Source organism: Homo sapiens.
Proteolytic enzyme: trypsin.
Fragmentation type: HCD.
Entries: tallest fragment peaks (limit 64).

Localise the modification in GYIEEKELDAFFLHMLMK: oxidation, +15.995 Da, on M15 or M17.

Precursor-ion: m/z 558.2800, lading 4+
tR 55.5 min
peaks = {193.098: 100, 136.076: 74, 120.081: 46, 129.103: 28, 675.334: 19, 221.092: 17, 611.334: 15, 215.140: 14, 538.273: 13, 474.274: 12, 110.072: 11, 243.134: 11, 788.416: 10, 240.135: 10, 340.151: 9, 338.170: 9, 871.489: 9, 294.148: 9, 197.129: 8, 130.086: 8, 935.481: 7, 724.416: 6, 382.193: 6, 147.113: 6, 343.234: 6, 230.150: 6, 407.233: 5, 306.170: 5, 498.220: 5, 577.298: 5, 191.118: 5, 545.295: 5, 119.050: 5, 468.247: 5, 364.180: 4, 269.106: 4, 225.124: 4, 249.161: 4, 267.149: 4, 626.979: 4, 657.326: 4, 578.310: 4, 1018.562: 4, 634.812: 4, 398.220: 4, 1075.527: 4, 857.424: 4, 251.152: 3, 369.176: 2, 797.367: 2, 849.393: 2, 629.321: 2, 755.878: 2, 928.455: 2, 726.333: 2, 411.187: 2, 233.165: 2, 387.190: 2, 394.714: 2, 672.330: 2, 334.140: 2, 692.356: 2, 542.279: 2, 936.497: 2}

Modification at M17 explains y2 at 294.148 and y3 at 407.233; modification at M15 does not. It sits on M17: GYIEEKELDAFFLHMLM[Oxidation]K.

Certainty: 99%
Assigned peaks: 110.072 imm(H), 120.081 imm(F), 129.103 y1-H2O, 130.086 y1-NH3, 136.076 imm(Y), 147.113 y1, 193.098 a2, 215.140 int IE-CO, 221.092 b2, 225.124 int IE-H2O, 230.150 y2-CH4SO, 243.134 int IE, 251.152 int LH, 269.106 int HM, 294.148 y2, 306.170 y5-CH4SO^2, 334.140 int DAF, 338.170 y5^2, 343.234 y3-CH4SO, 369.176 int EEK-H2O, 382.193 int LHM, 387.190 int EEK, 394.714 y6^2, 398.220 int FLH, 407.233 y3, 468.247 y7^2, 474.274 y4-CH4SO, 538.273 y4, 542.279 p-CH4SO^4, 577.298 y9^2, 611.334 y5-CH4SO, 634.812 y10^2, 675.334 y5, 724.416 y6-CH4SO, 755.878 y12^2, 788.416 y6, 849.393 b7, 871.489 y7-CH4SO, 935.481 y7